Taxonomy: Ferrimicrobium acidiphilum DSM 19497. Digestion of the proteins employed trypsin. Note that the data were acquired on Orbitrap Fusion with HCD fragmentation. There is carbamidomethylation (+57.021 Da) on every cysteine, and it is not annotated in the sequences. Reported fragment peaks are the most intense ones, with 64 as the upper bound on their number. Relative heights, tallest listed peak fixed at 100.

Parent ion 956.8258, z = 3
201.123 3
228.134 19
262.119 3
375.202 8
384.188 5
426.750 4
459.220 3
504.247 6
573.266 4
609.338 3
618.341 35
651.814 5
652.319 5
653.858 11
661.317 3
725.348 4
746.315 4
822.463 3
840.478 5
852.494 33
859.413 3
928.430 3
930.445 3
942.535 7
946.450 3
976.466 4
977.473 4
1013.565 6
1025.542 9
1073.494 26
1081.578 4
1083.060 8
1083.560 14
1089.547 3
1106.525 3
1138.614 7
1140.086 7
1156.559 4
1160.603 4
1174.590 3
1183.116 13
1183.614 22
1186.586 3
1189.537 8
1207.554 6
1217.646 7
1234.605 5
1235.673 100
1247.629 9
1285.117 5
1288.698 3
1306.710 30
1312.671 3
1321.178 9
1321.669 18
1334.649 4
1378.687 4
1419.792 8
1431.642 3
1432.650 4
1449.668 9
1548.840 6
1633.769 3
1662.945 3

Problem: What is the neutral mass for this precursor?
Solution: 2867.456 Da, obtained as 3 × (m/z − 1.00728).

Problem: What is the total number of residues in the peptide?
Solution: Residues: 27.

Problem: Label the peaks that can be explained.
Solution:
852.49  y8+
426.75  y8++
1138.61  y11+ +GTQ
1235.67  y12+ +P
618.34  y12++
1306.71  y13+ +A
653.86  y13++
1419.79  y14+ +I
1548.84  y15+ +E
1025.54  y20++
1083.06  y21++ +D
1183.12  y23++ +SL
1247.63  y24++ +E
1321.18  y25++ +F
228.13  b2+ +IN
375.20  b3+ +F
504.25  b4+ +E
1207.55  b11+
1449.67  b13+ +IE
1217.65  y12-H2O+
609.34  y12-H2O++
1288.70  y13-H2O+
822.46  y16-H2O++
1174.59  y23-NH3++
1312.67  y25-NH3++
573.27  b5-H2O+
1189.54  b11-H2O+
1432.65  b13-NH3+
201.12  int SL
262.12  int NF
384.19  int PGTQ
1083.56  y21++ isotope
1183.61  y23++ isotope
1321.67  y25++ isotope

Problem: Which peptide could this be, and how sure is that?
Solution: INFESLDGTETIEIAPGTQPGSTLHIK
Chance of being right: 0.99
Alternative assignments: none